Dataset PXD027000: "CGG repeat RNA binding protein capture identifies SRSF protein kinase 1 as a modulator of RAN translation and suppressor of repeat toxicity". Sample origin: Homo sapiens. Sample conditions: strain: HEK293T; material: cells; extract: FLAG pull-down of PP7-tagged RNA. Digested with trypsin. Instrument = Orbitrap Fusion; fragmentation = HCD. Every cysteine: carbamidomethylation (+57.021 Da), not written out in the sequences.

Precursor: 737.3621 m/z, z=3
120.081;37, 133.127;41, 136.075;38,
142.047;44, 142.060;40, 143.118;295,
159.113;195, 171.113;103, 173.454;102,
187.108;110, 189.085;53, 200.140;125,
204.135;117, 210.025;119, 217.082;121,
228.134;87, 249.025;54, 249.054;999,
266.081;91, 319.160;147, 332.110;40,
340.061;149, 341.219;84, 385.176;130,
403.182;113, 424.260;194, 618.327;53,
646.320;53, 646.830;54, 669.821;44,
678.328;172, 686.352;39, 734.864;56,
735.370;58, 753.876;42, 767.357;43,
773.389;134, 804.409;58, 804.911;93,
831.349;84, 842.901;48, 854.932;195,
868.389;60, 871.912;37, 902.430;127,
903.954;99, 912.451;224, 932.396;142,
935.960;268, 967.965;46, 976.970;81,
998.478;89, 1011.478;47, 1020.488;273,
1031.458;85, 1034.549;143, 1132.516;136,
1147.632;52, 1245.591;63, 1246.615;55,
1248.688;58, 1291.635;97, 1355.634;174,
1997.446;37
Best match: GLSEDTTEETLK[+4.0251]ESFDGSVR[+6.0201], 0.99
Modifications: a SILAC label on K12 and a heavy SILAC label on R20
Elemental formula: C85[13C]6H142[2H]4N24O39
Calculated mass: 2209.0631 Da
Share of listed intensity explained: 32%
Bonds covered: 12 of 19
Order not shown by the fragments: G1-L2, T7-E9, F15-D16, G17-R20
What each peak is:
120.081;37 [immonium F], 133.127;41 [?], 136.075;38 [?],
142.047;44 [?], 142.060;40 [?], 143.118;295 [a_2],
159.113;195 [?], 171.113;103 [b_2], 173.454;102 [?],
187.108;110 [?], 189.085;53 [?], 200.140;125 [?],
204.135;117 [?], 210.025;119 [?], 217.082;121 [?],
228.134;87 [?], 249.025;54 [?], 249.054;999 [?],
266.081;91 [?], 319.160;147 [?], 332.110;40 [int(SED)],
340.061;149 [?], 341.219;84 [?], 385.176;130 [?],
403.182;113 [?], 424.260;194 [y_4], 618.327;53 [?],
646.320;53 [b_12-NH3++], 646.830;54 [?], 669.821;44 [?],
678.328;172 [?], 686.352;39 [y_6], 734.864;56 [?],
735.370;58 [?], 753.876;42 [?], 767.357;43 [?],
773.389;134 [y_7], 804.409;58 [y_14++], 804.911;93 [y_14++ 13C],
831.349;84 [?], 842.901;48 [?], 854.932;195 [y_15++],
868.389;60 [?], 871.912;37 [?], 902.430;127 [y_8],
903.954;99 [?], 912.451;224 [y_16++], 932.396;142 [?],
935.960;268 [?], 967.965;46 [y_17-H2O++], 976.970;81 [y_17++],
998.478;89 [?], 1011.478;47 [y_18-H2O++], 1020.488;273 [y_18++],
1031.458;85 [?], 1034.549;143 [y_9], 1132.516;136 [?],
1147.632;52 [y_10], 1245.591;63 [?], 1246.615;55 [?],
1248.688;58 [y_11], 1291.635;97 [?], 1355.634;174 [?],
1997.446;37 [?]